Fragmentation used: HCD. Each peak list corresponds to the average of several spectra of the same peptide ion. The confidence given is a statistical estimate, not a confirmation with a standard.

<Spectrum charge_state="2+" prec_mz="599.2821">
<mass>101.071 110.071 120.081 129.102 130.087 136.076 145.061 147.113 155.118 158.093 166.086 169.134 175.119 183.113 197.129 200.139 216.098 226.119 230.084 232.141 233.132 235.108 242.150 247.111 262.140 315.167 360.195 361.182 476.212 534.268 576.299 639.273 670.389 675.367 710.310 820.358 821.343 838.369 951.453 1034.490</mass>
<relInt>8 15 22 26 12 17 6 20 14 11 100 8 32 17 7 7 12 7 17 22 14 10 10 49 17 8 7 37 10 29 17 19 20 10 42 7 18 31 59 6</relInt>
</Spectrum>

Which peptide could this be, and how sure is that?
VM[+15.9949]LQAYDEGR 99%

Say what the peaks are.
175.119 is y1, 232.141 is y2, 361.182 is y3, 476.212 is y4, 639.273 is y5, 710.310 is y6, 838.369 is y7, 951.453 is y8, 247.111 is b2, 360.195 is b3, 158.093 is y1-NH3, 821.343 is y7-NH3, 1034.490 is y9-CH4SO, 183.113 is b2-CH4SO, 820.358 is b7-NH3, 235.108 is int AY, 242.150 is int LQ, 101.071 is imm(Q), 136.076 is imm(Y)

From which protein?
ATP synthase gamma chain (atpG, P0ABA6), residues 155 to 164.

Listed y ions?
y1, y2, y3, y4, y5, y6, y7 and y8.

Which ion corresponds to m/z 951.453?
m/z 951.453, ion y8, the last 8 residues (LQAYDEGR), charge 1+.

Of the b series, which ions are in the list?
b2 and b3.